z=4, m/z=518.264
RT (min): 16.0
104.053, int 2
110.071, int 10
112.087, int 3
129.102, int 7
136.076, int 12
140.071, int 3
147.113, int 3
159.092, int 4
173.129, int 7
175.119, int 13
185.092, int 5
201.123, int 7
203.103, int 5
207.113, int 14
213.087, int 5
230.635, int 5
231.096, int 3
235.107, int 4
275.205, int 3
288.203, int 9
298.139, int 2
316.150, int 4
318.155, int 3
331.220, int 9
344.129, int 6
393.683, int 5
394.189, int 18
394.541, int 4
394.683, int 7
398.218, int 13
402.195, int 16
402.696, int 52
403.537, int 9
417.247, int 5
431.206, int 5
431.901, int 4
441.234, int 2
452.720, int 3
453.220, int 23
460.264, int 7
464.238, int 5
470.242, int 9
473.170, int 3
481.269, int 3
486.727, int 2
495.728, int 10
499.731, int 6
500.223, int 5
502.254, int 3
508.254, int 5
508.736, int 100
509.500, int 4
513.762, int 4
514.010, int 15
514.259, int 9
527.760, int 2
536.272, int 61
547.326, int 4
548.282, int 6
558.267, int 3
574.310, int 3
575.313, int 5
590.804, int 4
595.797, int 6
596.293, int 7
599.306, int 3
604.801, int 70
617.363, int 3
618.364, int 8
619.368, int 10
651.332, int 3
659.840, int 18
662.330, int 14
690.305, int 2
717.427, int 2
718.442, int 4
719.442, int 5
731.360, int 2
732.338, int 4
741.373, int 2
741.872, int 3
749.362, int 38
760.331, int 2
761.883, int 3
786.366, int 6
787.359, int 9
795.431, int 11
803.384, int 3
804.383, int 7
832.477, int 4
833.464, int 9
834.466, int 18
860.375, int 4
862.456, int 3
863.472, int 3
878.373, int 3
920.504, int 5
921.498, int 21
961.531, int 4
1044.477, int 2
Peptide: RVSQMTRPDHISNMEIR
Match probability: 0.99
Formula: C84H144N30O27S2; Explained intensity: 34%; Source protein: ATPase AAA-2 domain protein (Amuc_0059, B2ULB6); Position in protein: 432-448; Taxon: Akkermansia muciniphila; Observed mass: 2069.027 Da
What each peak is: 104.053 = Imm-M, 110.071 = Imm-H, 112.087 = Imm-R-NH3, 175.119 = y1, 288.203 = y2, 403.537 = b10³⁺, 417.247 = y3, 441.234 = b11³⁺, 470.242 = b12³⁺, 508.254 = b13³⁺, 513.762 = parent-H2O⁴⁺, 514.010 = parent-NH3⁴⁺, 514.259 = parent-NH3⁴⁺ 13C, 527.760 = b9-NH3²⁺, 536.272 = b9²⁺, 548.282 = y4, 595.797 = b10-H2O²⁺, 596.293 = b10-NH3²⁺, 604.801 = b10²⁺, 662.330 = y5, 731.360 = y6-H2O, 732.338 = y6-NH3, 749.362 = y6, 761.883 = b13²⁺, 862.456 = y7

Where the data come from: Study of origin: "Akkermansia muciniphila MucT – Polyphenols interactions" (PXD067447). The sample derives from Akkermansia muciniphila ATCC BAA-835. Sample details: strain: MucT (ATCC BAA-835); material: cells; medium: basal medium; treatment: vehicle control; time: 12 h. Digestion of the proteins employed trypsin. MS2 spectra: HCD, acquired on Orbitrap Exploris 480.